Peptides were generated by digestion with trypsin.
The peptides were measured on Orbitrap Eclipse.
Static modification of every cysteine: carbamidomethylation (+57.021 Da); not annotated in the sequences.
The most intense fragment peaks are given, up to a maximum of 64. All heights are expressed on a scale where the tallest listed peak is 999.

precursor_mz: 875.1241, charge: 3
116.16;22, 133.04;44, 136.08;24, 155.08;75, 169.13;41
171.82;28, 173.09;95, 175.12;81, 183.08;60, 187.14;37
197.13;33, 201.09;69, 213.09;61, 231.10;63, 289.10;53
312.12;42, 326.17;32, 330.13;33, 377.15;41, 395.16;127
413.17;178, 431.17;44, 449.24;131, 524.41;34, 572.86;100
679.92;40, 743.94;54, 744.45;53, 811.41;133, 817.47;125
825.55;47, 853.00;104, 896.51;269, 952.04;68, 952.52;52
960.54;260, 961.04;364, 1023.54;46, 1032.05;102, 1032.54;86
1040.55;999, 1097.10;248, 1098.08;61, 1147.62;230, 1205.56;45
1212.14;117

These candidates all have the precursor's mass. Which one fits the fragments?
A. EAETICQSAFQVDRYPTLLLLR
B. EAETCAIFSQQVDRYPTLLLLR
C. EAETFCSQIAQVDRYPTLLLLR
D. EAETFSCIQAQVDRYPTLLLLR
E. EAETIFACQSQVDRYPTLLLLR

(A)

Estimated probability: 0.99
Identified fragments: {"133.04": "immonium C(cam)", "136.08": "immonium Y", "173.09": "a2", "175.12": "y1", "183.08": "b2-H2O", "201.09": "b2", "213.09": "int. ET-H2O", "231.10": "int. ET", "289.10": "int. CQ", "312.12": "b3-H2O", "330.13": "b3", "413.17": "b4-H2O", "431.17": "b4", "572.86": "y9^2", "679.92": "y11^2", "743.94": "y12^2", "817.47": "y13^2", "853.00": "y14^2", "896.51": "y15^2", "960.54": "y16^2", "961.04": "y16^2 isotope", "1040.55": "y17^2", "1097.10": "y18^2", "1147.62": "y19^2", "1212.14": "y20^2"}